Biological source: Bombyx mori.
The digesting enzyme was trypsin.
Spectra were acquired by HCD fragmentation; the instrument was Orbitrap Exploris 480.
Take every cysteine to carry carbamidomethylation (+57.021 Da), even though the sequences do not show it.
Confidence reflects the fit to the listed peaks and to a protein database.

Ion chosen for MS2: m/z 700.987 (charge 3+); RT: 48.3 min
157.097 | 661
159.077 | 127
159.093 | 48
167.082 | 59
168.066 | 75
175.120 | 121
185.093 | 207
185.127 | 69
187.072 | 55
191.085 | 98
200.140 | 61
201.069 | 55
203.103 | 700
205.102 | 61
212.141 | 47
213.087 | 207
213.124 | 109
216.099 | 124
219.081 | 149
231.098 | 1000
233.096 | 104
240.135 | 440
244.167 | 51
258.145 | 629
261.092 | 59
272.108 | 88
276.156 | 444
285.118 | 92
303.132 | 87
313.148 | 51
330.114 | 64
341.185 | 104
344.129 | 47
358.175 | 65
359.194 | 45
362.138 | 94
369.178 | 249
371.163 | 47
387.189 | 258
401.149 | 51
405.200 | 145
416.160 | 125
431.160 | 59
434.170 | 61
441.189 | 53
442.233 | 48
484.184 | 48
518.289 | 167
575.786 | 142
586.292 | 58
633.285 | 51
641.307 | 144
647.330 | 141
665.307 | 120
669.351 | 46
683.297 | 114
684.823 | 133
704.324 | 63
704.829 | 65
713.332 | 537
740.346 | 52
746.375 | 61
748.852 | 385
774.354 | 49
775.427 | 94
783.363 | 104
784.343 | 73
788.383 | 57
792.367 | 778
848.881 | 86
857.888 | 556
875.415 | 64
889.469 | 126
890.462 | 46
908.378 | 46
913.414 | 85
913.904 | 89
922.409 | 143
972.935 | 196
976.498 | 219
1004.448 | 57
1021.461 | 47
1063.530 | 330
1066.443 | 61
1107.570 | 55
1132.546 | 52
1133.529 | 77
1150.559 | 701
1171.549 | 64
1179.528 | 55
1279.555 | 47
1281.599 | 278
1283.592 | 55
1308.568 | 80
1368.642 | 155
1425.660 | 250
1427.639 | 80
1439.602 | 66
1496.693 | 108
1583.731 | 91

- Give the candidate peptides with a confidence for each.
  GVTEMSAGSMSSSNKELEEK (confidence 99%)

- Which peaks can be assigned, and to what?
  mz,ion
276.156,y2
405.200,y3
203.103,y3++
518.289,y4
647.330,y5
775.427,y6
889.469,y7
976.498,y8
1063.530,y9
1150.559,y10
575.786,y10++
1281.599,y11
641.307,y11++
1368.642,y12
684.823,y12++
1425.660,y13
713.332,y13++
1496.693,y14
748.852,y14++
1583.731,y15
792.367,y15++
857.888,y16++
922.409,y17++
972.935,y18++
157.097,b2
258.145,b3
387.189,b4
848.881,b17++
1132.546,y10-H2O
1133.529,y10-NH3
704.324,y13-H2O++
740.346,y14-NH3++
783.363,y15-H2O++
913.904,y17-NH3++
240.135,b3-H2O
369.178,b4-H2O
359.194,a4
159.077,int(SA)
191.085,int(MS-CO)
201.069,int(MS-H2O)
213.087,int(TE-H2O)
216.099,int(SAG)
219.081,int(MS)
231.098,int(TE)
233.096,int(EM-CO)
261.092,int(EM)
303.132,int(SAGS)
344.129,int(TEM-H2O)
362.138,int(TEM)
704.829,y13-H2O++ isotope